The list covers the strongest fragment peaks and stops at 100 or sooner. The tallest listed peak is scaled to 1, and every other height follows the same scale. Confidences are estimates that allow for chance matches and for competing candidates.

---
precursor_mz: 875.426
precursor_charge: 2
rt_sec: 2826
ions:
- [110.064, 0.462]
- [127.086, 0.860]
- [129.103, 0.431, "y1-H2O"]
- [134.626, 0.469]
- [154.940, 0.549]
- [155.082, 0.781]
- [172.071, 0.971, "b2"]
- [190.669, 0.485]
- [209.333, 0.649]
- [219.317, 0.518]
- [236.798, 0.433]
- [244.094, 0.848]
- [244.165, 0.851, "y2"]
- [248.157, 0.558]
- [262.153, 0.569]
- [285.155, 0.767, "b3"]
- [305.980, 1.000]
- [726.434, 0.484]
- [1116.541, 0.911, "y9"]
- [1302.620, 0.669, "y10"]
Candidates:
  GNLYWTDWNREAPK (prob. 90%)
Mods: none
Formula: C80H112N22O23
Matched intensity: 35%
Bonds covered: 5 of 13
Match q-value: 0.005
Protein: Nidogen-2 (NID2, Q14112)
Species: Homo sapiens

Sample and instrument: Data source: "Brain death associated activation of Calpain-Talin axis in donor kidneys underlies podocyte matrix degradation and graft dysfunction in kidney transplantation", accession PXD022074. The sample comes from Homo sapiens. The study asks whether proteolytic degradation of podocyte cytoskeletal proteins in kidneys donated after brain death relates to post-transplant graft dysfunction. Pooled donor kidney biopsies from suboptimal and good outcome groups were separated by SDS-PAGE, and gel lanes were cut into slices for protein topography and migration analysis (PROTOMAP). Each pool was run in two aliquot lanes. Conditions of this sample: run type: fraction series; material: kidney cortex biopsy, pooled; fraction: gel slice 06. The enzyme used for digestion was trypsin. MS/MS acquired on Q Exactive HF.